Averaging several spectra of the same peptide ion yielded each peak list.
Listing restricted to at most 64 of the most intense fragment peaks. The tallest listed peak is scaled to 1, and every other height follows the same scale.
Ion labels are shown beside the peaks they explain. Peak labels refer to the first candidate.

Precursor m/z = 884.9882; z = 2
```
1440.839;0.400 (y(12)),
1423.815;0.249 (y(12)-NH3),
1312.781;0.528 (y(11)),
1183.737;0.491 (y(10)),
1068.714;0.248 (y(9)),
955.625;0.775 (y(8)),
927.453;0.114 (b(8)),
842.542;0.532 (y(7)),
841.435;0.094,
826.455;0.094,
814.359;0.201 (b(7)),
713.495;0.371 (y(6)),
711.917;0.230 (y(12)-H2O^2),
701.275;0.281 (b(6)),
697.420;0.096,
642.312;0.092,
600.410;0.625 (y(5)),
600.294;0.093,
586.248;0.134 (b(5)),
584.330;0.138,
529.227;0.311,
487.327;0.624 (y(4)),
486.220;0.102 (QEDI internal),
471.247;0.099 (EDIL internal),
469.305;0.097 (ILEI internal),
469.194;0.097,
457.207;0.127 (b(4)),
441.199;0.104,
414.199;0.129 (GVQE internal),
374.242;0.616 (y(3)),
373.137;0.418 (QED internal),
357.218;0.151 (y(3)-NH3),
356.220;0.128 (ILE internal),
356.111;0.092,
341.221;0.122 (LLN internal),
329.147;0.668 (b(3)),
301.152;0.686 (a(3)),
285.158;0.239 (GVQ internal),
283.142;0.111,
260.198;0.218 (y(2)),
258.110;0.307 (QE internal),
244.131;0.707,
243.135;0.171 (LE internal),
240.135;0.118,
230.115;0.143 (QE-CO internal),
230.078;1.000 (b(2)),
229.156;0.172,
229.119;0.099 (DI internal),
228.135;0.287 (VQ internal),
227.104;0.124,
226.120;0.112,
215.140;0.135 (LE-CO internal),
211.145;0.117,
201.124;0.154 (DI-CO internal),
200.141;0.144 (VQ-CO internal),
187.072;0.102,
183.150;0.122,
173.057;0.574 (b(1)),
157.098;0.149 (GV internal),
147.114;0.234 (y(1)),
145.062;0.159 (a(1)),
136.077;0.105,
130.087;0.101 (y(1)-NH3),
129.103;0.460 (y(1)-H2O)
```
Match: [+43.0058]-EGVQEDILEILLNLK (firm)
Mods: carbamylation on the N-terminus | Elemental formula: C78H133N19O27 | Monoisotopic mass: 1767.9618 Da | Matched intensity: 82% | Backbone bonds with an ion: 14 of 14 | From protein: DNA-directed RNA polymerase subunit alpha (rpoA, P0A7Z4) | Organism: Escherichia coli

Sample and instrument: This sample is of Escherichia coli origin. Fragmentation used: HCD.